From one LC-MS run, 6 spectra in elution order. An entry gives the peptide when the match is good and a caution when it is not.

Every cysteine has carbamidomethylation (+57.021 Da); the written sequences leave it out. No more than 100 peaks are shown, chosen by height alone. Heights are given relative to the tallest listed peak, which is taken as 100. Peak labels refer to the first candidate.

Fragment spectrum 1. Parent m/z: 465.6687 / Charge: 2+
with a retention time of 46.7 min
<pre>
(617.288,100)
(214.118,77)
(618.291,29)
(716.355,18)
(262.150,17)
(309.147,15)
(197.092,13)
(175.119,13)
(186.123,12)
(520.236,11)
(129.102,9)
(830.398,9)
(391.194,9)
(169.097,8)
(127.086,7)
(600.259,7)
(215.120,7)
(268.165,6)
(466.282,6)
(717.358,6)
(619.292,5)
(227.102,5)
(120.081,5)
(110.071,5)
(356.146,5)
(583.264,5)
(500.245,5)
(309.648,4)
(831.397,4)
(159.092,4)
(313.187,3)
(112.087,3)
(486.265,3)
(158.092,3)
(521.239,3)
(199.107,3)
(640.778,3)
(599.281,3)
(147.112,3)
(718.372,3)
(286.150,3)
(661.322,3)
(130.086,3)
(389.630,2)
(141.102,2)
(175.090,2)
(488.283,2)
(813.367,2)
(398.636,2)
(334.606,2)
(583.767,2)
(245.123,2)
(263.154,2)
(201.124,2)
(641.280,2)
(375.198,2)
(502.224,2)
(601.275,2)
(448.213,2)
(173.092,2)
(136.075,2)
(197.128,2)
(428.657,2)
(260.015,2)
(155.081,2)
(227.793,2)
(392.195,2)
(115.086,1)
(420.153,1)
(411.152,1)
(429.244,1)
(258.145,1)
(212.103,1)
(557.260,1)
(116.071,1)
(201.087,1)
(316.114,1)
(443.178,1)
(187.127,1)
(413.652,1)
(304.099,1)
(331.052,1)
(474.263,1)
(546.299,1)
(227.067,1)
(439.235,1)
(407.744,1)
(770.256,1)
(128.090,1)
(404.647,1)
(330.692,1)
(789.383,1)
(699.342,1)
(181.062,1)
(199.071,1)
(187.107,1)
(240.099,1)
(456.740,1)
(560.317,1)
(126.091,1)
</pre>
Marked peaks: no ion series assigned
Candidate peptides: no reliable match
Part of the spectrum fits: VNVPEESR/2 at m/z 465.24, with y1 175.119, b2 214.118, y2 262.150, b3 313.187, y3 391.194, y4 520.236, y5 617.288, y6 716.355, y7 830.398

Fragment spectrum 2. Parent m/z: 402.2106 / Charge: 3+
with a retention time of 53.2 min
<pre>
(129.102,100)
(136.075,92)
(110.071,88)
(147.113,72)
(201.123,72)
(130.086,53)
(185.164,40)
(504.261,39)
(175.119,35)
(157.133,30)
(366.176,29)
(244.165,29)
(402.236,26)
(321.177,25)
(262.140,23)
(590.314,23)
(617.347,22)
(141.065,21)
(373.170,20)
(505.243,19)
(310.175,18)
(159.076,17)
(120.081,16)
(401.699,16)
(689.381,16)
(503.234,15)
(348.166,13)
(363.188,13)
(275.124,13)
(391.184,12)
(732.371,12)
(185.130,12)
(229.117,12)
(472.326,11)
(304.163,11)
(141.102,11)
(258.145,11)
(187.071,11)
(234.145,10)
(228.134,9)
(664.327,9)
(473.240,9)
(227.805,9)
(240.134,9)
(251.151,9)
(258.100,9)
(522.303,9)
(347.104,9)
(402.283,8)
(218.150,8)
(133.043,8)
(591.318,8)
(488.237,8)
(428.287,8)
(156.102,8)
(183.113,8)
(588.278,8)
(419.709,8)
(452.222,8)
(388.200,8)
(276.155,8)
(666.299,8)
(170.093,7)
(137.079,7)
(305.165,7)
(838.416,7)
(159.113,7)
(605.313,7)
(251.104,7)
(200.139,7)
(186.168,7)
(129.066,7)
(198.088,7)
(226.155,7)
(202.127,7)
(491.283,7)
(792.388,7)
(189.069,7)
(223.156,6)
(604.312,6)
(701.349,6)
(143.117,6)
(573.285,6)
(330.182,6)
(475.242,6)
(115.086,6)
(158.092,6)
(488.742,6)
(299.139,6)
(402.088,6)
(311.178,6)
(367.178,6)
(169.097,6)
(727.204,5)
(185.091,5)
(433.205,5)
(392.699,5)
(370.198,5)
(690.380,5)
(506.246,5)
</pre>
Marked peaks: no ion series assigned
Candidate peptides: no confident match

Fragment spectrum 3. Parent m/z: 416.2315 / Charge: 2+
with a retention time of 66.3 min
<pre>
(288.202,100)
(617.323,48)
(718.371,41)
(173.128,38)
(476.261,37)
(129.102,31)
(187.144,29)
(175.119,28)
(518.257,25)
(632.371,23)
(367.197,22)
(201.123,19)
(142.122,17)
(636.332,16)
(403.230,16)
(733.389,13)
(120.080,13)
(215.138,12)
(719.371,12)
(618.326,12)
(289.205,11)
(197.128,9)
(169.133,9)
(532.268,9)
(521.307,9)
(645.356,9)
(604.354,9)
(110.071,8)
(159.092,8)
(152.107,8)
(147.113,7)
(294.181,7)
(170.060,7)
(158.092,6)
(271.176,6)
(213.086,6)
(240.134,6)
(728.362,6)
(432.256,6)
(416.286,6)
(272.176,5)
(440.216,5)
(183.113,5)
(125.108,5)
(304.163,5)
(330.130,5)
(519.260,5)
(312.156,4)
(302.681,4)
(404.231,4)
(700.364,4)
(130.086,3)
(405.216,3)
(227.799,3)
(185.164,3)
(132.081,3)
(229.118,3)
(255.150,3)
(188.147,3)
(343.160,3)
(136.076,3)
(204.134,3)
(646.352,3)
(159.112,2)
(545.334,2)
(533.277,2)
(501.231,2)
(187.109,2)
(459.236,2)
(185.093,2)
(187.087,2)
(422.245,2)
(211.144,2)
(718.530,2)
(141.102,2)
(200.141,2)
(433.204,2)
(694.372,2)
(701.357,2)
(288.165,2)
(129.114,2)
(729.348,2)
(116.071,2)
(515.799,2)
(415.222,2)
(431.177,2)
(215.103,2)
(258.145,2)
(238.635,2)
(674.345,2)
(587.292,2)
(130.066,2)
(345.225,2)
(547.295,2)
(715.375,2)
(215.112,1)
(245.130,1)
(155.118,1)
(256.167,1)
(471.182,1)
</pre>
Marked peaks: {"175.119": "y1 +R", "288.202": "y2 +I", "403.230": "y3 +D", "518.257": "y4 +D", "617.323": "y5 +V", "718.371": "y6 +T", "215.138": "b2 +LT", "158.092": "y1-NH3", "271.176": "y2-NH3", "501.231": "y4-NH3", "700.364": "y6-H2O", "197.128": "b2-H2O", "187.144": "a2", "173.128": "int. TV-CO", "183.113": "int. TV-H2O", "187.109": "int. VD-CO", "201.123": "int. TV", "215.103": "int. VD", "229.118": "int. DI", "330.130": "int. VDD", "431.177": "int. TVDD", "129.114": "R immonium", "188.147": "a2 M+1", "289.205": "y2 M+1", "404.231": "y3 M+1", "519.260": "y4 M+1", "618.326": "y5 M+1", "719.371": "y6 M+1"}
Candidate peptides: {"LTVDDIR": "very likely"}

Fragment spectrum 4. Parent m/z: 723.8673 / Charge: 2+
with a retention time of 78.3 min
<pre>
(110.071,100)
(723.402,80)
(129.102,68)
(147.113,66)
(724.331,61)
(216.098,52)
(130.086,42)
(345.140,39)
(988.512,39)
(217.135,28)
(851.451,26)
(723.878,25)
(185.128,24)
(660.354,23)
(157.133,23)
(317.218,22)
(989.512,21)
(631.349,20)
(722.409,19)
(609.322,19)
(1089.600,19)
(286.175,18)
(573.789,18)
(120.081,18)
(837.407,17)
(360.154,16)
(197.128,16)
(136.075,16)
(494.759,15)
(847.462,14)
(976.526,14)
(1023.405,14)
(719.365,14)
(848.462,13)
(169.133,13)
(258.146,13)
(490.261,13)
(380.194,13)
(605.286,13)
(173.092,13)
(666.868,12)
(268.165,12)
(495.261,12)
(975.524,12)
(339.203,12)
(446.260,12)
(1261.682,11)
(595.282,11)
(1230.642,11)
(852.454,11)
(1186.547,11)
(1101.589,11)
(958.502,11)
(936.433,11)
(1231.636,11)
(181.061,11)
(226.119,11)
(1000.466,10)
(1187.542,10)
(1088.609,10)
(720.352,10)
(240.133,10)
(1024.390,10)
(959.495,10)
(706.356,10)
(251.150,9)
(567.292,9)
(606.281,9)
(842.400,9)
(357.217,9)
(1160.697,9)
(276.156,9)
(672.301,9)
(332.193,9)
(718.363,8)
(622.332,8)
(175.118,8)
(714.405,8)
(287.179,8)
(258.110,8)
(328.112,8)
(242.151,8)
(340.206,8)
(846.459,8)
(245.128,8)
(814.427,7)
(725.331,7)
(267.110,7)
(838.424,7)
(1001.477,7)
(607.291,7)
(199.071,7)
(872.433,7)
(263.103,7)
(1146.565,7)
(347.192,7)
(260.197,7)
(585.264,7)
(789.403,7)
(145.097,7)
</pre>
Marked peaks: no ion series assigned
Candidate peptides: unassigned

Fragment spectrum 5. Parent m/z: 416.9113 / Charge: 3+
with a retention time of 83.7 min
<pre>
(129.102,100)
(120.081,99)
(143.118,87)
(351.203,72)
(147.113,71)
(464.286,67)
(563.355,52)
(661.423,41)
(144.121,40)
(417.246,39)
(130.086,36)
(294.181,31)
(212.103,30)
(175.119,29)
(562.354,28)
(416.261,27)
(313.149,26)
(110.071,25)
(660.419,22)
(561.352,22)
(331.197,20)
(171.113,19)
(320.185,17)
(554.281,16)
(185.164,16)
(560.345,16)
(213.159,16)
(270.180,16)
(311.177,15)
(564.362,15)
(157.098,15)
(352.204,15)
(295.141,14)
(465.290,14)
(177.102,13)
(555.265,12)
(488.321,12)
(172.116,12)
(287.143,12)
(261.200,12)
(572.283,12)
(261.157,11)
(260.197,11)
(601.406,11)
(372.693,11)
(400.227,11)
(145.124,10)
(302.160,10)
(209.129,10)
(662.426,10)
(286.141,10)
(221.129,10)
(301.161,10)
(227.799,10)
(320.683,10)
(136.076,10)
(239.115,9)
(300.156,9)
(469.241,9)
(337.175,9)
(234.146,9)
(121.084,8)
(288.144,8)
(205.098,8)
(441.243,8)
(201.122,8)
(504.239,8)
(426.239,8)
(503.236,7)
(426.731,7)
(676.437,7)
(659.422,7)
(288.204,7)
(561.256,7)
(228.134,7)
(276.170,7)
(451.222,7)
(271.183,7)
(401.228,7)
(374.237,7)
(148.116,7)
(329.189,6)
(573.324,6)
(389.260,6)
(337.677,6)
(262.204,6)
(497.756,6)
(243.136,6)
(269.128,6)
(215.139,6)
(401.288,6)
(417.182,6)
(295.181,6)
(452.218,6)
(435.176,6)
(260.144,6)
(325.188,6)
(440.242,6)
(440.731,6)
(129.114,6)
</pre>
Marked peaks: no ion series assigned
Candidate peptides: no confident match

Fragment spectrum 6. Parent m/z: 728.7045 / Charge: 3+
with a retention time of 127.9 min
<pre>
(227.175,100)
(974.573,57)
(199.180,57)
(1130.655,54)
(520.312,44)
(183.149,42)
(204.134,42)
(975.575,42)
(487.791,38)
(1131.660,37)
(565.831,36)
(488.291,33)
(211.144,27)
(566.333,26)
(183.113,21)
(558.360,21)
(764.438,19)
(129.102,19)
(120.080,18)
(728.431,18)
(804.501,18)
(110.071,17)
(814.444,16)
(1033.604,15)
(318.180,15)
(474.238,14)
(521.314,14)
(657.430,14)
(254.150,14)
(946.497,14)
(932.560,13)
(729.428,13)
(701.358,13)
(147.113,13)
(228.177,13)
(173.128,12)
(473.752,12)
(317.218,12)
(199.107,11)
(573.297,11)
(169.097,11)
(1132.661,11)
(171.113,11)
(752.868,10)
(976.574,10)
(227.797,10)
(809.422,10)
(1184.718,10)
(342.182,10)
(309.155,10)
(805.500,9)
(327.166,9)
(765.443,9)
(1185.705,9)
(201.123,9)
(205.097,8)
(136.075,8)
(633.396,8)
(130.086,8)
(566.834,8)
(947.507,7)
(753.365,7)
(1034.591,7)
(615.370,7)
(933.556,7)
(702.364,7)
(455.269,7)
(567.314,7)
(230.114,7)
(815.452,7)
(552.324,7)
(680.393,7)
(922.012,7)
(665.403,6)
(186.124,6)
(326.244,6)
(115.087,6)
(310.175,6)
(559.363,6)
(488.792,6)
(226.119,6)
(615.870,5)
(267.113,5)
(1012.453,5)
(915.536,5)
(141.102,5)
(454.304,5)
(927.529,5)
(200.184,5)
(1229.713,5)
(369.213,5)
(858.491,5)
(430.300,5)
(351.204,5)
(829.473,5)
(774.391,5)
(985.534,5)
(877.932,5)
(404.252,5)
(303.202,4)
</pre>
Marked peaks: no ion series assigned
Candidate peptides: not identified
Part of the spectrum fits: ILVPTQFVGAIIGK/2 at m/z 728.44, with y1 147.113, y2 204.134, b2 227.175, y3 317.218, b3 326.244, y4 430.300, y6 558.360, y7 657.430, y8 804.501, y9 932.560, y10 1033.604, y11 1130.655

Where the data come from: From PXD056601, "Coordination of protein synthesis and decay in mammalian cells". Source species: Mus musculus. The protease here was trypsin. MS2 spectra: HCD, acquired on Orbitrap Exploris 480.